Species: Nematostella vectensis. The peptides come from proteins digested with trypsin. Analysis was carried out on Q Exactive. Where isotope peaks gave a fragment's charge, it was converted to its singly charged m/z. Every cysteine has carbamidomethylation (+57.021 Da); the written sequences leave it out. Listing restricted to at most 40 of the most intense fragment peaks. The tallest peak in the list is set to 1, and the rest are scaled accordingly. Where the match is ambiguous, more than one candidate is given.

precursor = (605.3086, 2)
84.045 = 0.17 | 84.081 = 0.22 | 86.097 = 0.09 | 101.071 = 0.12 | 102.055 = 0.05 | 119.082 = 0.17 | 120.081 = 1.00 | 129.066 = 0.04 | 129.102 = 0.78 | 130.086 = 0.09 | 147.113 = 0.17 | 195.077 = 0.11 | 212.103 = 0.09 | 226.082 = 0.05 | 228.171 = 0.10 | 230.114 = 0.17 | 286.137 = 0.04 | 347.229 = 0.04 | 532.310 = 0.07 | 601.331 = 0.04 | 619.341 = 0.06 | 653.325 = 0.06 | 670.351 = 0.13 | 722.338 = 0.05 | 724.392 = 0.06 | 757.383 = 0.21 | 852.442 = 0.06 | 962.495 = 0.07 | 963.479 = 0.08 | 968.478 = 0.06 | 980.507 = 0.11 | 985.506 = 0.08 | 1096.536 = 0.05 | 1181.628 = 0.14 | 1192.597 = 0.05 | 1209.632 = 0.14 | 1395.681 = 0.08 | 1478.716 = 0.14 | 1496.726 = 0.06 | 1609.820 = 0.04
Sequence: TQQQTYEALK - strong, 90%
Mods: none
Theoretical neutral mass: 1208.6037 Da
Precursor mass error: -0.9 ppm
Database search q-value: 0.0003
Observed mass: 1208.603 Da
Order not fixed by the main ion series: T1-Q2, T5-L9
Fragment annotation:
m/z 84.045: Imm-E-H2O
m/z 84.081: Imm-K-NH3
m/z 86.097: Imm-L/I
m/z 101.071: Imm-Q
m/z 102.055: Imm-E
m/z 129.102: y1-H2O
m/z 130.086: y1-NH3
m/z 147.113: y1
m/z 212.103: b2-H2O
m/z 230.114: b2
m/z 724.392: y6
m/z 852.442: y7
m/z 962.495: y8-H2O
m/z 963.479: y8-NH3
m/z 980.507: y8